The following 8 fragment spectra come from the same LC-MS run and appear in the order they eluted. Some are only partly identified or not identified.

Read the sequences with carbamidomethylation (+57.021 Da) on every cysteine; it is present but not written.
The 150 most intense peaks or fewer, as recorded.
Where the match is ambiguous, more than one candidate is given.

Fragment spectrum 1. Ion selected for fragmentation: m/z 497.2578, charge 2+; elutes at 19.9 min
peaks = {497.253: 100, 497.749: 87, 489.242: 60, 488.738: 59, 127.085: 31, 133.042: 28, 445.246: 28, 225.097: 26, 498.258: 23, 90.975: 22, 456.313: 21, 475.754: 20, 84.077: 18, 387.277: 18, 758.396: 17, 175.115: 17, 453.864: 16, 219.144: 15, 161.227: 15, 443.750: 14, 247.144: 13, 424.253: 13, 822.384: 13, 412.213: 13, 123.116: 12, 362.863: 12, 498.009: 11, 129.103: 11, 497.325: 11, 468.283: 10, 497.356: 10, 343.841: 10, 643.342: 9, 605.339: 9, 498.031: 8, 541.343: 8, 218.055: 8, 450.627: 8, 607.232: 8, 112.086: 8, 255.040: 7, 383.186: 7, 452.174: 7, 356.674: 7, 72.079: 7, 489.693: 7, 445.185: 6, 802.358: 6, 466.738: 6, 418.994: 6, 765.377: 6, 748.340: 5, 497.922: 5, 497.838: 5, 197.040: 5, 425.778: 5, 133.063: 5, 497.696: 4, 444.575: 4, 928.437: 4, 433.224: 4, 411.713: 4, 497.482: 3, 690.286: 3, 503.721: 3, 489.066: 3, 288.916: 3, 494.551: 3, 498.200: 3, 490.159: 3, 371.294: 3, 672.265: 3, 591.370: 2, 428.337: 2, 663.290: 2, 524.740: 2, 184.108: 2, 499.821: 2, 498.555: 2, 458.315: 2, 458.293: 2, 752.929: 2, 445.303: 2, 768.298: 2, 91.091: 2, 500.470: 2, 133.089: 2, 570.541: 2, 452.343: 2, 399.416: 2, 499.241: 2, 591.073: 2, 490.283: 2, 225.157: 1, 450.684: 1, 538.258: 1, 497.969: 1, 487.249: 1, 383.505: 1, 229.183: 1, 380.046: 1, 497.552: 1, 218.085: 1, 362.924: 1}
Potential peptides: unknown

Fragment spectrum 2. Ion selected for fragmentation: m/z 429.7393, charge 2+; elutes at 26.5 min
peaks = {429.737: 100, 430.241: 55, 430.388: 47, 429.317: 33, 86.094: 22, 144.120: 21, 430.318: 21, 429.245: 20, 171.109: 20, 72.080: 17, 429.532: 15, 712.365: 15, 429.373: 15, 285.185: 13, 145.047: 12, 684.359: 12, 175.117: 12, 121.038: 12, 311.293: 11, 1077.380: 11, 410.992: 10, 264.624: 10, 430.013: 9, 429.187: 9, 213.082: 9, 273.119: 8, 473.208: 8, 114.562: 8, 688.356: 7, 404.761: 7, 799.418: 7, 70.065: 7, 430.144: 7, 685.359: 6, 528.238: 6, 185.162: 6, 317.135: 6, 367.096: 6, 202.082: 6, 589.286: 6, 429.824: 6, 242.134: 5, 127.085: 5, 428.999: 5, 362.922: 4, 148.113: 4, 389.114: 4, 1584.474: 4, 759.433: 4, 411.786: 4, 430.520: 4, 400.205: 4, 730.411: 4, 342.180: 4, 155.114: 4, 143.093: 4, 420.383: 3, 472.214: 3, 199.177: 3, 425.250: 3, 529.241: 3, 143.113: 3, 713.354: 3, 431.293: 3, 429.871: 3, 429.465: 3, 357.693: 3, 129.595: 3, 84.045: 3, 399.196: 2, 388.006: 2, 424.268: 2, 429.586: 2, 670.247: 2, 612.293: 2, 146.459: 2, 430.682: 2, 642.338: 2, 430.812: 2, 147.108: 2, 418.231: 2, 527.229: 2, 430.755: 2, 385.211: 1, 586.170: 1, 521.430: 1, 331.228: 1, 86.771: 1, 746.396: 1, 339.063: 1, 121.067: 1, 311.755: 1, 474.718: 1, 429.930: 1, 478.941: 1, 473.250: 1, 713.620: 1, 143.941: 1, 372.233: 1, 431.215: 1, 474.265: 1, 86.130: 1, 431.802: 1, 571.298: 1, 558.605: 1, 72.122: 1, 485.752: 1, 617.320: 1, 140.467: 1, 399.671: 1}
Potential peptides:
1) AVVDGEIR 40%
Ions assigned: 175.12 is y1 | 474.27 is y4 | 589.29 is y5 | 688.36 is y6 | 171.11 is b2 | 385.21 is b4 | 684.36 is b7 | 72.08 is imm(V) | 84.05 is imm(E-H2O) | 86.09 is imm(L/I) | 685.36 is b7 iso1

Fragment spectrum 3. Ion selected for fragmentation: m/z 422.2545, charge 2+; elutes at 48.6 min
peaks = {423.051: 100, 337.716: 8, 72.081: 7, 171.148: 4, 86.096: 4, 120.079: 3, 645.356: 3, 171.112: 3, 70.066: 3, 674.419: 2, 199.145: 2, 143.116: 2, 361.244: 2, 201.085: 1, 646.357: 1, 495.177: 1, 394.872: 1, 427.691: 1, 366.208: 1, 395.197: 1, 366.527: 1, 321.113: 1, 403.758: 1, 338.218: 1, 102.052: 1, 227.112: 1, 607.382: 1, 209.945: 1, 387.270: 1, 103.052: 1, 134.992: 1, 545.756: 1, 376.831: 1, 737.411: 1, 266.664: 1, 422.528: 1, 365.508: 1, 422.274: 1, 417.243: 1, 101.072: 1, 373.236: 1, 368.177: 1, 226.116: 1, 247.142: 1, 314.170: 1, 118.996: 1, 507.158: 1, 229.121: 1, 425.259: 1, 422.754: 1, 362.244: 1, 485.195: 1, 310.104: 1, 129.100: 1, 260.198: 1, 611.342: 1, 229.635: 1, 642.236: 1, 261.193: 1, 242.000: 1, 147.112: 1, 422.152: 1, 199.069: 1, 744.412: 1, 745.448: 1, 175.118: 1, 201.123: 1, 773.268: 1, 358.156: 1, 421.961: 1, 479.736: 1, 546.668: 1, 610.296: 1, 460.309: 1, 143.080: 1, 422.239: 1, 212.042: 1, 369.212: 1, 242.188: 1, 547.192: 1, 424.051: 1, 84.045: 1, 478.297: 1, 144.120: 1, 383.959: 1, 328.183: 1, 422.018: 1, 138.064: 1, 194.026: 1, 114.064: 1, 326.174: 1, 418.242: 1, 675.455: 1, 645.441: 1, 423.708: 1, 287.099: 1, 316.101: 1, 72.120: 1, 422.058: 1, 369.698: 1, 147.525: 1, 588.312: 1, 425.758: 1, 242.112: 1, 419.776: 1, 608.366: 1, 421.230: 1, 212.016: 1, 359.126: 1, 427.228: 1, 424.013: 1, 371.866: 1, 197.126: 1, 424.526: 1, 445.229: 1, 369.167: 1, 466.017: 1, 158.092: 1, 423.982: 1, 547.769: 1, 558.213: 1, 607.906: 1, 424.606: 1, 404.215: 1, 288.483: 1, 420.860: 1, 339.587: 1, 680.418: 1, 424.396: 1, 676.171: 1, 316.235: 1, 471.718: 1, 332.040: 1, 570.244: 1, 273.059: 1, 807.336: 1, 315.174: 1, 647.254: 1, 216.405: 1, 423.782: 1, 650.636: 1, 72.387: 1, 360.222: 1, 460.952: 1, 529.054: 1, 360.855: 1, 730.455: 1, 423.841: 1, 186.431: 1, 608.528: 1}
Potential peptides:
1) VVDLLER 20%
2) VVDILER 20%
Ions assigned, taking the likeliest candidate: 175.12 is y1 | 417.24 is y3 | 645.36 is y5 | 744.41 is y6 | 199.15 is b2 | 314.17 is b3 | 158.09 is y1-NH3 | 171.15 is a2 | 328.18 is int(VDL) | 72.08 is imm(V) | 84.05 is imm(E-H2O) | 86.10 is imm(L/I) | 315.17 is b3 iso1 | 646.36 is y5 iso1

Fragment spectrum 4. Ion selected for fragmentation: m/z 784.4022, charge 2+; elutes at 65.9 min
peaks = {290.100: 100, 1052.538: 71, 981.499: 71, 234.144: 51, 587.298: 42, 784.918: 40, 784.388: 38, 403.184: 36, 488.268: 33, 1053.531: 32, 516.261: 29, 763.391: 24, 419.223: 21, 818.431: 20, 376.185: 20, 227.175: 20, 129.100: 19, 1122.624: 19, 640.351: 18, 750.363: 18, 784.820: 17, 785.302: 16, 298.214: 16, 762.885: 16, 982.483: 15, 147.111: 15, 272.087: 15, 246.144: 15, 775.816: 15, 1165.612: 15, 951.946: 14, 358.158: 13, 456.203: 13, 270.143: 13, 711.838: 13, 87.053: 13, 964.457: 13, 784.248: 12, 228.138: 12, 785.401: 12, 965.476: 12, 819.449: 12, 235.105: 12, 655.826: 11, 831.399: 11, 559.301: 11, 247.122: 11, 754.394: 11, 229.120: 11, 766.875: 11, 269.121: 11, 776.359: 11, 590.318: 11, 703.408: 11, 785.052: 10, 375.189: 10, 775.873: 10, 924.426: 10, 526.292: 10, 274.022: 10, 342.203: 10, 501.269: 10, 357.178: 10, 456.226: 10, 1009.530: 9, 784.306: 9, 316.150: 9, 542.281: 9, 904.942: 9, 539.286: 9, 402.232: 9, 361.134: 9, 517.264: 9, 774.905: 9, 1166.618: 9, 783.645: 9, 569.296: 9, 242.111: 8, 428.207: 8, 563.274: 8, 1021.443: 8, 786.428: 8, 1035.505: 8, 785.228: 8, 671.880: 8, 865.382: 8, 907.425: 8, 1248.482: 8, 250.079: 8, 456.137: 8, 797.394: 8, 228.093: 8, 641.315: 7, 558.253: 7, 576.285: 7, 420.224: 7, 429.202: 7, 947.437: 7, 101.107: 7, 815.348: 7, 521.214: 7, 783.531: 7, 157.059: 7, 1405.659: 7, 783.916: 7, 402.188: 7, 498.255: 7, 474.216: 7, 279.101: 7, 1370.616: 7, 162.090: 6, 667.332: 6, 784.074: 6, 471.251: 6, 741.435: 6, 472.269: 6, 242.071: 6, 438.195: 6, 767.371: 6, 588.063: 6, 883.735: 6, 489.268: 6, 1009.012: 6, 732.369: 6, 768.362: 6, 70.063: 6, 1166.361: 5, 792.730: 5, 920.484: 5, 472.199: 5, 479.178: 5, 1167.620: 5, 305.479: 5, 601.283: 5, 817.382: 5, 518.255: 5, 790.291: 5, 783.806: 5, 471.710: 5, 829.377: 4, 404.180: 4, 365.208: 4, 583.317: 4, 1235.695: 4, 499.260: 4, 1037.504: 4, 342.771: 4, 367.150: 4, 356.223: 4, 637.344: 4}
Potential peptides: not identified

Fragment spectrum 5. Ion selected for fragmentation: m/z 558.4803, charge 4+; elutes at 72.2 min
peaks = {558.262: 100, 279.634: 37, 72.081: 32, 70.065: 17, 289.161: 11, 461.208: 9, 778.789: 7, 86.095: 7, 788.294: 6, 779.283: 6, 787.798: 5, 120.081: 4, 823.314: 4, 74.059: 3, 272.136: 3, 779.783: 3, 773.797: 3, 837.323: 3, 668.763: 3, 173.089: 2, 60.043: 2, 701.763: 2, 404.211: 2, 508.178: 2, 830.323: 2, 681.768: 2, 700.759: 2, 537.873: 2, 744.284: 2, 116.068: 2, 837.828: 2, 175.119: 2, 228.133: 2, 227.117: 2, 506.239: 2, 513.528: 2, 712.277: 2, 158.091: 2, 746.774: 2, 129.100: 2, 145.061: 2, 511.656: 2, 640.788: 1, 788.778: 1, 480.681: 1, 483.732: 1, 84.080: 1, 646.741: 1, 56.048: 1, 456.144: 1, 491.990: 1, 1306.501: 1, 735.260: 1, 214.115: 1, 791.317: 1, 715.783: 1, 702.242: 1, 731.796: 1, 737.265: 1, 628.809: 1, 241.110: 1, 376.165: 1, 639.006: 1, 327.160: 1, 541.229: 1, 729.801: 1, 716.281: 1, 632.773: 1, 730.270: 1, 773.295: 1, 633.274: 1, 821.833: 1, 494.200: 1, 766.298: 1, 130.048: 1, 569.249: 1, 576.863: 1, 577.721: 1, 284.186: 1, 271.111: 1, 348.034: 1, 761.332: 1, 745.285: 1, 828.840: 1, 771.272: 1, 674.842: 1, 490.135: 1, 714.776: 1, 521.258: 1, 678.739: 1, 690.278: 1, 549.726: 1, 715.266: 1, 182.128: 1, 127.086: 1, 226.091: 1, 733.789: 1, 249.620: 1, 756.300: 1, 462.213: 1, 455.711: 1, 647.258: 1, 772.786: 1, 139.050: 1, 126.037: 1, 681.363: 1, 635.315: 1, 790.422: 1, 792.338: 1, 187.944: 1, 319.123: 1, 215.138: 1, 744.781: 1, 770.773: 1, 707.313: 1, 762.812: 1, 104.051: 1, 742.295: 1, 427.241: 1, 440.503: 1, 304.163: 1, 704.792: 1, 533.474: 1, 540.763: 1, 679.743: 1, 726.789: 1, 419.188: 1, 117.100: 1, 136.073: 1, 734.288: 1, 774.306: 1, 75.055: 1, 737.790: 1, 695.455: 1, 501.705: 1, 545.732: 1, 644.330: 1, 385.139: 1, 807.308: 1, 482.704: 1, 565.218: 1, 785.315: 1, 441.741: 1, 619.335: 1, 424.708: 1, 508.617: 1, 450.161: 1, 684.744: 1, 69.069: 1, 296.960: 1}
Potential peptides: none found

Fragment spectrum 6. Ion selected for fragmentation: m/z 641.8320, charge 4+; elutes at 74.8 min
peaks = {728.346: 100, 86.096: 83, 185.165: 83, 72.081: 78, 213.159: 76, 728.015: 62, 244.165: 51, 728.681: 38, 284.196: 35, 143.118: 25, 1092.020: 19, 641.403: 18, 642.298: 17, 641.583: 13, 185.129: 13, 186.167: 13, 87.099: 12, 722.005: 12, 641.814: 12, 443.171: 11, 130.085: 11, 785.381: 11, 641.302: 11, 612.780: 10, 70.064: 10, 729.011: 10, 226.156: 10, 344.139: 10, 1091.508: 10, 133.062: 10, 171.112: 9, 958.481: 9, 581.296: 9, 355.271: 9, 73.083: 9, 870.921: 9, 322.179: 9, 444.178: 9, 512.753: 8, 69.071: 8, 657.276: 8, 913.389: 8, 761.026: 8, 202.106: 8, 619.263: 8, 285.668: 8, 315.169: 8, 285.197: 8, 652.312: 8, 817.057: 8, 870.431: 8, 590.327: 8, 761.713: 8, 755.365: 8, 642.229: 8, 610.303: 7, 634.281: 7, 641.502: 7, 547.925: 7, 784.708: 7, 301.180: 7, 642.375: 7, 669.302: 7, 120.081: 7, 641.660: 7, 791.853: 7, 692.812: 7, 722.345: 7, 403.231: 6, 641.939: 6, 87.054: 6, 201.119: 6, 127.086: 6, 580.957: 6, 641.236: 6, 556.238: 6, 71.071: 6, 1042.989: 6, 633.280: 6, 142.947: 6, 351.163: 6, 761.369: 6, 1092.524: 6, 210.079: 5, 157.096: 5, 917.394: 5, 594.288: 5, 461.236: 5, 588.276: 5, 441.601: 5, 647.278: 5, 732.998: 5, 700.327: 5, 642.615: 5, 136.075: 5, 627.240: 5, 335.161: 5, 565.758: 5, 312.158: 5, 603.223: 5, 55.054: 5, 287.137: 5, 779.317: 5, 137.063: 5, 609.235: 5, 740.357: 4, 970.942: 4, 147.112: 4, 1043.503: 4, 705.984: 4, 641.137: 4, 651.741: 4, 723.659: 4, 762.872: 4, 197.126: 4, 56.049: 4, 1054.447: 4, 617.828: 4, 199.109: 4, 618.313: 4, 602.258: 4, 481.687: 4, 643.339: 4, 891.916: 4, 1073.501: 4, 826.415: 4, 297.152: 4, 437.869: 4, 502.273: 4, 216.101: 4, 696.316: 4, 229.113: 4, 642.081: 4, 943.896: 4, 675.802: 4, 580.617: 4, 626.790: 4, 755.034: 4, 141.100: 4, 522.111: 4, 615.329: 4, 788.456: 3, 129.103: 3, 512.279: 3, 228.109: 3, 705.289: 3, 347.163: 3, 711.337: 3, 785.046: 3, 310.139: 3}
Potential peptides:
1) VIAVPTEDPRYDHIEDLEDIPK 80%
Ions assigned: 147.11 is y1 | 244.17 is y2 | 870.43 is y14^2 | 580.62 is y14^3 | 1042.99 is y17^2 | 1091.51 is y18^2 | 728.02 is y18^3 | 784.71 is y20^3 | 213.16 is b2 | 284.20 is b3 | 129.10 is y1-H2O | 130.09 is y1-NH3 | 226.16 is y2-H2O | 185.17 is a2 | 143.12 is int(AV-CO) | 171.11 is int(AV) | 185.13 is int(IA) | 197.13 is int(VP) | 199.11 is int(PT) | 70.06 is imm(P) | 72.08 is imm(V) | 86.10 is imm(L/I) | 136.08 is imm(Y) | 73.08 is imm(V) iso1 | 87.10 is imm(L/I) iso1 | 186.17 is a2 iso1 | 285.20 is b3 iso1 | 580.96 is y14^3 iso1 | 581.30 is y14^3 iso2 | 728.35 is y18^3 iso1 | 728.68 is y18^3 iso2 | 729.01 is y18^3 iso3 | 785.05 is y20^3 iso1

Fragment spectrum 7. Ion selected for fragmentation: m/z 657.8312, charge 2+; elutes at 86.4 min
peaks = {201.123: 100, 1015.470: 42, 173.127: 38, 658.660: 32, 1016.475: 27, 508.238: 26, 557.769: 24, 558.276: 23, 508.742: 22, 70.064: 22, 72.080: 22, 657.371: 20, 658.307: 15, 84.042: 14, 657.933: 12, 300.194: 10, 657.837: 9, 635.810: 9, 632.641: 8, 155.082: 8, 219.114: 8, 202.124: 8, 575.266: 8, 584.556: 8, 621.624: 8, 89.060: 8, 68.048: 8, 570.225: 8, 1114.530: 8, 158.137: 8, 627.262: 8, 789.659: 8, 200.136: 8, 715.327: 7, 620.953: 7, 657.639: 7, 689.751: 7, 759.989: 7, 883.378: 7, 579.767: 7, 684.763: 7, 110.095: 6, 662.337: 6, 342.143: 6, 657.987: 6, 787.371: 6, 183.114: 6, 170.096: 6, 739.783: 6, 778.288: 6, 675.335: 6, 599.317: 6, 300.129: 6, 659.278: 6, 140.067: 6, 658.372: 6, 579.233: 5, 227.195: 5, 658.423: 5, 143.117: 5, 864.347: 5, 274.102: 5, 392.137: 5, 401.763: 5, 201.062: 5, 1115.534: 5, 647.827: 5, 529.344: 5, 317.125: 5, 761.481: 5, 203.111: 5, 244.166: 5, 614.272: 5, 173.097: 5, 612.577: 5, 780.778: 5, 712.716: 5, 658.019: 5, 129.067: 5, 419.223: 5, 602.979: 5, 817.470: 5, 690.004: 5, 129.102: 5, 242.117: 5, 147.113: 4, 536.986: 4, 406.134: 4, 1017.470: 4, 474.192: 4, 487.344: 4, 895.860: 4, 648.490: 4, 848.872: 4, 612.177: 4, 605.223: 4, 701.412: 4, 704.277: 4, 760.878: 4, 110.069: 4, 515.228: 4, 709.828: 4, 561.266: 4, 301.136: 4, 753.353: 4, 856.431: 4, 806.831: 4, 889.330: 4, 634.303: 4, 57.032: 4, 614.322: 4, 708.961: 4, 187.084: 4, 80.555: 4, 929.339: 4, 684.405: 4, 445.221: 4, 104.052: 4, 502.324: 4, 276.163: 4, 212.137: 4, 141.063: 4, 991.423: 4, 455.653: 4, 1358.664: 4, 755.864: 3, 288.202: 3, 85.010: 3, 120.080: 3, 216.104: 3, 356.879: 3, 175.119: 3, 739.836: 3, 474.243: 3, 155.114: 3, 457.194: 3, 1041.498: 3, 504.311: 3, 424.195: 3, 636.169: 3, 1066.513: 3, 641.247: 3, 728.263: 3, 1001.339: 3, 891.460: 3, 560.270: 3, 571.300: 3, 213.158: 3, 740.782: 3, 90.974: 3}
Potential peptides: unassigned

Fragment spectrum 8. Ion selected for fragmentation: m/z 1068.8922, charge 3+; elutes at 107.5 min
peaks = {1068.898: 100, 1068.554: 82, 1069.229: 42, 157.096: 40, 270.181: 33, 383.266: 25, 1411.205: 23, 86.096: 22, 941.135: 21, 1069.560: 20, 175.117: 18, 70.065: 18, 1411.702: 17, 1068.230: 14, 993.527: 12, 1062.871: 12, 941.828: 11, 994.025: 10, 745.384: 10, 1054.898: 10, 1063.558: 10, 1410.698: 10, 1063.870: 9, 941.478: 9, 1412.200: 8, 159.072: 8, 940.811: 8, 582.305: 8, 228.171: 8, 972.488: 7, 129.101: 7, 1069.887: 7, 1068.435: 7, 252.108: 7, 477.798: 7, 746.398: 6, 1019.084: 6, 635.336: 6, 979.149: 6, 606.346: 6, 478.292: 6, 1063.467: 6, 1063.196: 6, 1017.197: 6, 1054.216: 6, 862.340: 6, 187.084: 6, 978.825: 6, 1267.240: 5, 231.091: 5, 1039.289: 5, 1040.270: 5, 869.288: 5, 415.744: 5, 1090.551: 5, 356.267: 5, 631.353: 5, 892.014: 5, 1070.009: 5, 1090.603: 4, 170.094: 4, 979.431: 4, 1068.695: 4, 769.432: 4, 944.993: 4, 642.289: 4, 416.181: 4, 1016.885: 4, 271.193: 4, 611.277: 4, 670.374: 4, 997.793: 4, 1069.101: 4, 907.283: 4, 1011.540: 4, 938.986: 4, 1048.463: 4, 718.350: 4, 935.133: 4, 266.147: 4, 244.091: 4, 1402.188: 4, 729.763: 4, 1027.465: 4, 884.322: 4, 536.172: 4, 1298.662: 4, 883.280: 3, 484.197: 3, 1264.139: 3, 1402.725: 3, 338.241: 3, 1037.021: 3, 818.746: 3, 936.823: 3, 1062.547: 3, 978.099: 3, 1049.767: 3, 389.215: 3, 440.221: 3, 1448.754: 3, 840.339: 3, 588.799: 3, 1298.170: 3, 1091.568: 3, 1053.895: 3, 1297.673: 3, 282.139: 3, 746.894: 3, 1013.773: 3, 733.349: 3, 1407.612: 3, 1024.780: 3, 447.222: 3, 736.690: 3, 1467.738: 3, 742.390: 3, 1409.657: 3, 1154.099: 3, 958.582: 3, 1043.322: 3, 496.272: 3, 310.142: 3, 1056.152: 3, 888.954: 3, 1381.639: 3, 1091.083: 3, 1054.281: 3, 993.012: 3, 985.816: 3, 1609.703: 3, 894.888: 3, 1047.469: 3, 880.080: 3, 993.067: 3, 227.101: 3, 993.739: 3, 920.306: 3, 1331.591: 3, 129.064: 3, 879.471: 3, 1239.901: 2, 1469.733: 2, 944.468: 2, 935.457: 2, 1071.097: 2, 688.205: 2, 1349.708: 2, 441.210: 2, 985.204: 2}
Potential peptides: not identified

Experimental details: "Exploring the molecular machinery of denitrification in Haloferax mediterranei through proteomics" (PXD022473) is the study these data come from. The biological source of the sample is Haloferax mediterranei ATCC 33500. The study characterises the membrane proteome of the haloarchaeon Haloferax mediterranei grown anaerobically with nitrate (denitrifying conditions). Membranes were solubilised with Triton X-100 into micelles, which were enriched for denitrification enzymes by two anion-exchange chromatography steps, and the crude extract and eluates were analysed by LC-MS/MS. Experimental condition: strain: R-4 (ATCC 33500); material: membrane fraction (detergent micelles); genotype: wild type; treatment: anaerobic with 50 mM nitrate (denitrifying); time: 6 days anaerobic incubation; medium: 20% salt water with 0.5% yeast extract; extract: Triton X-100 solubilised membrane proteins; method: reversed-phase peptide LC, positive ESI QTOF, Auto MS/MS. Protease: trypsin. Fragmentation technique: CID.